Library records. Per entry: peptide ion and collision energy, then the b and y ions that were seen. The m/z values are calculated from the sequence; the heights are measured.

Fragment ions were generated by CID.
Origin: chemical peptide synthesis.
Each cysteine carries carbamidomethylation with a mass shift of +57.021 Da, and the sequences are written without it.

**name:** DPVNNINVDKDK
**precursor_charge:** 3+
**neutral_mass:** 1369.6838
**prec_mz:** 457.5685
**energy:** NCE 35
	147.113 -- 2 "y1"
	195.621 -- 5 "y3++"
	213.087 -- 11 "b2"
	253.134 -- 1 "y4++"
	262.140 -- 3 "y2"
	302.669 -- 2 "y5++"
	312.155 -- 14 "b3"
	359.690 -- 9 "y6++"
	390.235 -- 5 "y3"
	416.232 -- 11 "y7++"
	426.198 -- 52 "b4"
	473.254 -- 10 "y8++"
	505.262 -- 12 "y4"
	530.275 -- 70 "y9++"
	540.241 -- 21 "b5"
	555.283 -- 4 "b10++"
	579.809 -- 100 "y10++"
	604.330 -- 12 "y5"
	612.796 -- 13 "b11++"
	628.336 -- 10 "y11++"
	653.325 -- 6 "b6"
	718.373 -- 17 "y6"
	767.368 -- 4 "b7"
	981.464 -- 1 "b9"

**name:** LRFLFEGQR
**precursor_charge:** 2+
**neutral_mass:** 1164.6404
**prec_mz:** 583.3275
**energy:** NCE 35
	175.119 -- 13 "y1"
	245.124 -- 2 "y4++"
	270.192 -- 18 "b2"
	303.178 -- 2 "y2"
	339.210 -- 5 "b5++"
	360.199 -- 89 "y3"
	375.201 -- 2 "y6++"
	417.261 -- 7 "b3"
	489.242 -- 20 "y4"
	496.272 -- 7 "b8++"
	526.785 -- 37 "y8++"
	530.345 -- 20 "b4"
	636.310 -- 33 "y5"
	677.413 -- 26 "b5"
	749.394 -- 27 "y6"
	806.456 -- 100 "b6"
	863.477 -- 13 "b7"
	896.462 -- 83 "y7"
	991.536 -- 31 "b8"

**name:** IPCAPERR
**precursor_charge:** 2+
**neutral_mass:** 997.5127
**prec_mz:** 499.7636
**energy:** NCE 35
	175.119 -- 17 "y1"
	211.144 -- 4 "b2"
	279.161 -- 1 "y4++"
	314.680 -- 7 "y5++"
	331.220 -- 46 "y2"
	371.175 -- 8 "b3"
	394.695 -- 20 "y6++"
	412.708 -- 1 "b7++"
	442.212 -- 17 "b4"
	443.222 -- 100 "y7++"
	460.263 -- 17 "y3"
	539.265 -- 8 "b5"
	557.315 -- 9 "y4"
	628.353 -- 8 "y5"
	668.307 -- 50 "b6"
	788.383 -- 4 "y6"
	824.408 -- 16 "b7"
	885.436 -- 1 "y7"

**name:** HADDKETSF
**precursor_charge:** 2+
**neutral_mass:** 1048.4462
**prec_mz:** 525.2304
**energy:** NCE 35
	166.086 -- 11 "y1"
	209.103 -- 71 "b2"
	253.118 -- 22 "y2"
	306.155 -- 15 "y5++"
	324.130 -- 20 "b3"
	348.651 -- 12 "b6++"
	354.166 -- 15 "y3"
	399.175 -- 48 "b7++"
	421.182 -- 3 "y7++"
	439.157 -- 31 "b4"
	442.691 -- 63 "b8++"
	567.252 -- 14 "b5"
	611.304 -- 15 "y5"
	696.295 -- 12 "b6"
	726.330 -- 26 "y6"
	797.342 -- 20 "b7"
	841.357 -- 100 "y7"
	884.374 -- 5 "b8"
	912.395 -- 46 "y8"

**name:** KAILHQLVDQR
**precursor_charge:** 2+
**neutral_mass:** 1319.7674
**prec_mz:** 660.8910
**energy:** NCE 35
	200.139 -- 4 "b2"
	282.187 -- 4 "b5++"
	303.178 -- 77 "y2"
	313.223 -- 15 "b3"
	315.682 -- 9 "y5++"
	346.216 -- 6 "b6++"
	379.711 -- 17 "y6++"
	402.758 -- 4 "b7++"
	418.204 -- 23 "y3"
	426.307 -- 34 "b4"
	448.241 -- 19 "y7++"
	452.292 -- 2 "b8++"
	504.783 -- 15 "y8++"
	509.806 -- 9 "b9++"
	517.273 -- 26 "y4"
	561.325 -- 45 "y9++"
	563.366 -- 43 "b5"
	573.835 -- 17 "b10++"
	596.844 -- 100 "y10++"
	630.357 -- 68 "y5"
	691.425 -- 11 "b6"
	758.416 -- 40 "y6"
	804.509 -- 13 "b7"
	895.474 -- 92 "y7"
	903.577 -- 23 "b8"
	1008.559 -- 32 "y8"
	1018.604 -- 98 "b9"
	1121.643 -- 9 "y9"
	1146.663 -- 13 "b10"
	1192.680 -- 49 "y10"

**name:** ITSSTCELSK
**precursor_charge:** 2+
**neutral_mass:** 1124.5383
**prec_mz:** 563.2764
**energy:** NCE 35
	215.139 -- 22 "b2"
	234.145 -- 6 "y2"
	389.203 -- 1 "b4"
	456.211 -- 7 "y8++"
	476.271 -- 3 "y4"
	490.251 -- 3 "b5"
	506.734 -- 9 "y9++"
	636.302 -- 10 "y5"
	737.350 -- 10 "y6"
	824.382 -- 13 "y7"
	892.408 -- 4 "b8"
	911.414 -- 100 "y8"
	1012.462 -- 10 "y9"

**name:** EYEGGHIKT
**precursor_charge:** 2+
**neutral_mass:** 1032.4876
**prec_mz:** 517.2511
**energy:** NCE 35
	248.160 -- 61 "y2"
	249.655 -- 5 "y4++"
	293.113 -- 18 "b2"
	306.677 -- 9 "y6++"
	337.132 -- 2 "b6++"
	361.245 -- 27 "y3"
	371.198 -- 12 "y7++"
	393.674 -- 8 "b7++"
	422.156 -- 10 "b3"
	452.730 -- 31 "y8++"
	457.722 -- 100 "b8++"
	479.177 -- 1 "b4"
	555.325 -- 12 "y5"
	612.346 -- 75 "y6"
	673.258 -- 16 "b6"
	741.389 -- 70 "y7"
	786.342 -- 41 "b7"
	904.452 -- 2 "y8"
	914.437 -- 15 "b8"

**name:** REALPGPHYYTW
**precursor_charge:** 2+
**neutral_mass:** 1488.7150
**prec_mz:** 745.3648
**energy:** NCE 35
	286.151 -- 4 "b2"
	306.145 -- 11 "y2"
	312.677 -- 2 "b6++"
	357.188 -- 9 "b3"
	361.203 -- 3 "b7++"
	429.733 -- 62 "b8++"
	469.208 -- 4 "y3"
	470.272 -- 76 "b4"
	510.732 -- 2 "y8++"
	511.264 -- 84 "b9++"
	567.325 -- 5 "b5"
	592.796 -- 100 "b10++"
	624.346 -- 21 "b6"
	632.271 -- 4 "y4"
	643.320 -- 88 "b11++"
	721.399 -- 6 "b7"
	769.330 -- 3 "y5"
	858.458 -- 37 "b8"
	866.383 -- 7 "y6"
	923.405 -- 3 "y7"
	1020.457 -- 63 "y8"
	1021.521 -- 47 "b9"
	1133.542 -- 4 "y9"
	1184.585 -- 9 "b10"
	1204.579 -- 2 "y10"

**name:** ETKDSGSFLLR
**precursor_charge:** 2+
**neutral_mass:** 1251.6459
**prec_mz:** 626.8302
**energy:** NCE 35
	511.785 -- 7 "y9++"
	548.355 -- 1 "y4"
	562.309 -- 10 "y10++"
	618.273 -- 100 "b6"
	692.409 -- 3 "y6"
	779.441 -- 6 "y7"
	894.468 -- 6 "y8"

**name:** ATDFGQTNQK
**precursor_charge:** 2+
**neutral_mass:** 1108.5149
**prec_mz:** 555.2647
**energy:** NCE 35
	173.092 -- 6 "b2"
	275.171 -- 5 "y2"
	288.119 -- 4 "b3"
	338.175 -- 1 "y6++"
	389.214 -- 13 "y3"
	411.709 -- 10 "y7++"
	435.187 -- 6 "b4"
	469.222 -- 100 "y8++"
	490.262 -- 28 "y4"
	492.209 -- 4 "b5"
	519.746 -- 37 "y9++"
	618.321 -- 8 "y5"
	620.267 -- 7 "b6"
	675.342 -- 74 "y6"
	721.315 -- 4 "b7"
	822.410 -- 13 "y7"
	835.358 -- 4 "b8"
	937.437 -- 39 "y8"
	963.417 -- 11 "b9"

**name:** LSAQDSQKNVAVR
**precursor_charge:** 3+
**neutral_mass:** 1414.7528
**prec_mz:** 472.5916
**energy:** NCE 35
	173.116 -- 4 "y3++"
	175.119 -- 1 "y1"
	201.123 -- 7 "b2"
	274.187 -- 2 "y2"
	343.719 -- 2 "y6++"
	345.224 -- 19 "y3"
	400.219 -- 2 "b4"
	429.719 -- 1 "b8++"
	444.293 -- 4 "y4"
	451.264 -- 8 "y8++"
	486.741 -- 4 "b9++"
	508.778 -- 7 "y9++"
	515.246 -- 3 "b5"
	536.275 -- 11 "b10++"
	558.336 -- 4 "y5"
	571.794 -- 1 "b11++"
	572.807 -- 10 "y10++"
	608.326 -- 100 "y11++"
	651.842 -- 66 "y12++"
	730.337 -- 2 "b7"

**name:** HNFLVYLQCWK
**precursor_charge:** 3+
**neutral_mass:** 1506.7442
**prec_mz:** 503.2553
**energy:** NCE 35
	147.113 -- 2 "y1"
	200.092 -- 3 "b3++"
	252.109 -- 2 "b2"
	256.634 -- 6 "b4++"
	306.169 -- 13 "b5++"
	311.144 -- 11 "y4++"
	333.192 -- 9 "y2"
	367.686 -- 29 "y5++"
	387.700 -- 32 "b6++"
	399.178 -- 6 "b3"
	444.242 -- 88 "b7++"
	449.218 -- 100 "y6++"
	493.223 -- 35 "y3"
	512.262 -- 32 "b4"
	555.294 -- 3 "y8++"
	588.287 -- 17 "b9++"
	611.330 -- 89 "b5"
	621.281 -- 90 "y4"
	628.828 -- 12 "y9++"
	681.327 -- 25 "b10++"
	734.365 -- 39 "y5"
	774.393 -- 56 "b6"
	887.477 -- 5 "b7"
	897.429 -- 26 "y6"
	996.497 -- 1 "y7"